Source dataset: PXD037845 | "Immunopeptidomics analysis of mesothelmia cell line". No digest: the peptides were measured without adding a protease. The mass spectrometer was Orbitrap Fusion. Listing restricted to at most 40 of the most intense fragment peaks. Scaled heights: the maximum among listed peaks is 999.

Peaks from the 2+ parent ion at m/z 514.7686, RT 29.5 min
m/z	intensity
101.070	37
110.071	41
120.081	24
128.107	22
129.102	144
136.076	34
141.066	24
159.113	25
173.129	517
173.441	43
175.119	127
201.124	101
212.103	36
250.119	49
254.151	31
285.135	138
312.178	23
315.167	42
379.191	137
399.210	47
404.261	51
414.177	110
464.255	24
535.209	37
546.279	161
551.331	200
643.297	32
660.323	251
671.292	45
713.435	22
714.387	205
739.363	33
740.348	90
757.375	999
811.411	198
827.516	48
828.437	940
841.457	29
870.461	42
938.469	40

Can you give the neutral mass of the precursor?
In daltons, 1027.523, from (m/z − 1.00728) × 2.

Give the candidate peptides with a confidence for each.
GTIPNFSHR (confidence 99%)

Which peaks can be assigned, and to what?
y1+: 175.12
y2+: 312.18
y3+: 399.21
y4+: 546.28
y5+: 660.32
y6+: 757.38
y6++: 379.19
y7+: 870.46
y5-NH3+: 643.30
y6-H2O+: 739.36
y6-NH3+: 740.35
b2-H2O+: 141.07
b3-H2O+: 254.15
imm. H: 110.07
imm. F: 120.08

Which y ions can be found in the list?
y1, y2, y3, y4, y5, y6 and y7.

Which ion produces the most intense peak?
That's y6+ at m/z 757.375, in other words the last 6 residues (PNFSHR), charge 1+.

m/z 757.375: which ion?
The peak at m/z 757.375 is assigned to y6+, which represents the last 6 residues (PNFSHR), charge 1+.

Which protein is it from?
Mucin-16 (MUC16, Q8WXI7), residues 11590 to 11598.